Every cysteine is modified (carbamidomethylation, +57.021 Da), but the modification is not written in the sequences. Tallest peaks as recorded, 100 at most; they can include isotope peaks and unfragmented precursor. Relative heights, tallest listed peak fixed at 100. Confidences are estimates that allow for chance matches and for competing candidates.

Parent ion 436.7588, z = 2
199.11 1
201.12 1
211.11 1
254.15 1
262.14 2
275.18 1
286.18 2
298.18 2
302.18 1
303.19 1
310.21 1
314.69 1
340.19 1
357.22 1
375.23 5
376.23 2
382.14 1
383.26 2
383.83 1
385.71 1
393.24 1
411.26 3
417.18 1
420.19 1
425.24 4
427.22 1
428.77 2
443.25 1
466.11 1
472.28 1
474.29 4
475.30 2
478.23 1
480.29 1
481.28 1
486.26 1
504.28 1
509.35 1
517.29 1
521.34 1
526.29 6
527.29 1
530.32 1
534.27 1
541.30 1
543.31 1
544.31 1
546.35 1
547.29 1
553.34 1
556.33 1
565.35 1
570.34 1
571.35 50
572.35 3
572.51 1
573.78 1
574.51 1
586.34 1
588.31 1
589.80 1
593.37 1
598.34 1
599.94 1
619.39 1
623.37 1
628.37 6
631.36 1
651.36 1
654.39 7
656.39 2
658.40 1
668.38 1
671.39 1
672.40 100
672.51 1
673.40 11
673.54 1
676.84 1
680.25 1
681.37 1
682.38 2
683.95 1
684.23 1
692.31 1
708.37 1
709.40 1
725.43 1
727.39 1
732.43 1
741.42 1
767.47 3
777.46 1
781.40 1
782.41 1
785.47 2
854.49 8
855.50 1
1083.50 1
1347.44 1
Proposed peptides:
* SITPVIDK	high, 99%
PTMs: none | Elemental formula: C39H69N9O13 | Theoretical neutral mass: 871.5015 Da | Bond coverage: 6 of 7 | Neutral mass: 871.503 Da | Order not shown by the fragments: D7-K8
Fragment assignments: 199.11 [int. TP] | 201.12 [b2] | 262.14 [y2] | 286.18 [y5 2+] | 298.18 [int. TPV] | 302.18 [b3] | 357.22 [y3-H2O] | 375.23 [y3] | 376.23 [y3 13C] | 393.24 [y7 2+] | 411.26 [int. ITPV] | 425.24 [int. PVID] | 474.29 [y4] | 475.30 [y4 13C] | 480.29 [b5-H2O] | 553.34 [y5-H2O] | 571.35 [y5] | 572.35 [y5 13C] | 593.37 [b6-H2O] | 654.39 [y6-H2O] | 672.40 [y6] | 673.40 [y6 13C] | 767.47 [y7-H2O] | 785.47 [y7]

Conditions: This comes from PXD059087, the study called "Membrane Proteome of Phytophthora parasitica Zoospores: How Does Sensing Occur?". The biological source of the sample is Phytophthora nicotianae. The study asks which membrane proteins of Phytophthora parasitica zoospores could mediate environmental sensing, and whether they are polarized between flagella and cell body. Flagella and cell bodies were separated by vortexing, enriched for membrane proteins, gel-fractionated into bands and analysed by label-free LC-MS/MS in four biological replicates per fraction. The sample: material: zoospore flagella membrane fraction; time: zoospore stage; medium: V8 liquid medium, then 2% water agar for 7 days, zoospores released in water; extract: membrane-enriched (Mem-PER), SDS-PAGE gel band in-gel tryptic digest. Cleaved with trypsin. Which instrument? timsTOF Pro.